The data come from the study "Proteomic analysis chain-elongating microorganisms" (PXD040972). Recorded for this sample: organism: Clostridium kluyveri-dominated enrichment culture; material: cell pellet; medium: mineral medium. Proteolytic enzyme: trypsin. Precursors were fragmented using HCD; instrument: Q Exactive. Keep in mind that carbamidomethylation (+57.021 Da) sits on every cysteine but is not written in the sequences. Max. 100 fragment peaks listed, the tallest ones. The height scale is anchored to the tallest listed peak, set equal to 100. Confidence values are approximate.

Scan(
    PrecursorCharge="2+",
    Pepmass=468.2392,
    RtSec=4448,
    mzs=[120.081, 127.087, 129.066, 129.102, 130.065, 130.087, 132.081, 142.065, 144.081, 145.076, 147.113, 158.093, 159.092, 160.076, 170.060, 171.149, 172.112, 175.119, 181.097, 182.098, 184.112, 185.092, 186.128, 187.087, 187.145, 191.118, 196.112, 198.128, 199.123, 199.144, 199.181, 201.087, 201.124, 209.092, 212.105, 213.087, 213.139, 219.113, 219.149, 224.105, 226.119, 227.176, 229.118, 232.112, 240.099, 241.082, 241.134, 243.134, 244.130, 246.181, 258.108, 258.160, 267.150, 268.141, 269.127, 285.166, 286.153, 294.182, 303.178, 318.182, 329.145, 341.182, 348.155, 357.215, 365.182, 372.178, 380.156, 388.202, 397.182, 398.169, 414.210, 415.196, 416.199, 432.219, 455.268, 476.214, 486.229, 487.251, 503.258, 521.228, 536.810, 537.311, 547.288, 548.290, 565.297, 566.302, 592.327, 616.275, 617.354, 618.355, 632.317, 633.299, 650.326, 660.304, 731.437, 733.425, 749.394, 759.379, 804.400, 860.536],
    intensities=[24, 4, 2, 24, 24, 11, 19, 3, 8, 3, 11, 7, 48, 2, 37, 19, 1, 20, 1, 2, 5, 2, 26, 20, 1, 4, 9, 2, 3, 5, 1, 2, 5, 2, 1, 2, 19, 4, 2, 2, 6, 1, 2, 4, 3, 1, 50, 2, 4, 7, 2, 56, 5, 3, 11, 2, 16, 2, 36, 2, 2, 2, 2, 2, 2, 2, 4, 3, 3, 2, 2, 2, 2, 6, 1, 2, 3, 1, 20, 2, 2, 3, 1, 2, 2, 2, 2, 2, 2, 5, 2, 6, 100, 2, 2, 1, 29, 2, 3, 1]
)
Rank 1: WVFAEQR
Assignment confidence: high, 99%
Modified residues: none
Molecular formula: C44H62N12O11
Monoisotopic mass: 934.4661 Da
Precursor mass error: -2.4 ppm
Bond coverage: 6 of 6
Specificity: one end was not made by the enzyme
Order taken from the database: none
Annotation: 650.326 is y5; 258.160 is a2; 159.092 is immonium W; 303.178 is y2; 749.394 is y6; 120.081 is immonium F; 503.258 is y4; 175.119 is y1; 286.153 is b2; 158.093 is y1-17; 432.219 is y3; 633.299 is b5; 219.113 is internal-FA; 191.118 is internal-FA-28; 240.099 is internal-EQ-18; 486.229 is y4-17; 258.108 is internal-EQ; 348.155 is internal-FAE; 285.166 is y2-18; 201.087 is internal-AE; 414.210 is y3-18; 632.317 is y5-18; 415.196 is y3-17; 329.145 is internal-AEQ; 318.182 is internal-VFA; 476.214 is internal-FAEQ